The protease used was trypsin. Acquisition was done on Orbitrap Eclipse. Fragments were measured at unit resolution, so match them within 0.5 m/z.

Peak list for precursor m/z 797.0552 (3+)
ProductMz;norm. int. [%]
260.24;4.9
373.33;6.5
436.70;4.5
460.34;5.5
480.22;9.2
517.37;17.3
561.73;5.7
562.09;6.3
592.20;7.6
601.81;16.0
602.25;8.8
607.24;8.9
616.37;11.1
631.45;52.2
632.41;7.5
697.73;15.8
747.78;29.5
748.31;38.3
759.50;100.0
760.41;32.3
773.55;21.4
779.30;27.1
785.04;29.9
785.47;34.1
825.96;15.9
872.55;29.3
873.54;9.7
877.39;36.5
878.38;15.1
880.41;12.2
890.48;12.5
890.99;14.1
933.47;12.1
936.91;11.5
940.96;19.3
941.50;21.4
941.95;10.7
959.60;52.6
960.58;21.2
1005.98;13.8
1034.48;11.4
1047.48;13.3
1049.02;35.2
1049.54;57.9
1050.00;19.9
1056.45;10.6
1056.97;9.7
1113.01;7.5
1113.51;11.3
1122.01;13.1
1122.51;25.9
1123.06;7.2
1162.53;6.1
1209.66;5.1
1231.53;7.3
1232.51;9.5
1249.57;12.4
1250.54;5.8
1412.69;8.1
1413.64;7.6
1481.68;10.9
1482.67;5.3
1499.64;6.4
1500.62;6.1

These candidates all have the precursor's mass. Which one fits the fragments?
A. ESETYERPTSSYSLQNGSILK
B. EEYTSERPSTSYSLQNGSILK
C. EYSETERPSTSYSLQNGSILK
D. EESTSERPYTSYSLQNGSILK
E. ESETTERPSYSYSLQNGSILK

EYSETERPSTSYSLQNGSILK, candidate C. b and y ions matched in the spectrum: 18 for A, 18 for B, 21 for C, 16 for D and 16 for E.

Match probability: 99%
Interpreted peaks:
y2+	260.24
y3+	373.33
y8++	436.70
y4+	460.34
y9++	480.22
y5+	517.37
y10++	562.09
b5-H2O+	592.20
y6+	631.45
y6+ M+1	632.41
y14++	748.31
y7+	759.50
y7+ M+1	760.41
y15++	825.96
y8+	872.55
y8+ M+1	873.54
b7-H2O+	877.39
y16++	890.48
b16++	936.91
y17++	940.96
y9+	959.60
y9+ M+1	960.58
y18++	1005.98
y19++	1049.02
b19-H2O++	1056.45
b20-H2O++	1113.01
b20++ or y10+	1122.51
b10-H2O+	1162.53
y11+	1209.66
b11-H2O+	1249.57
b13-H2O+	1499.64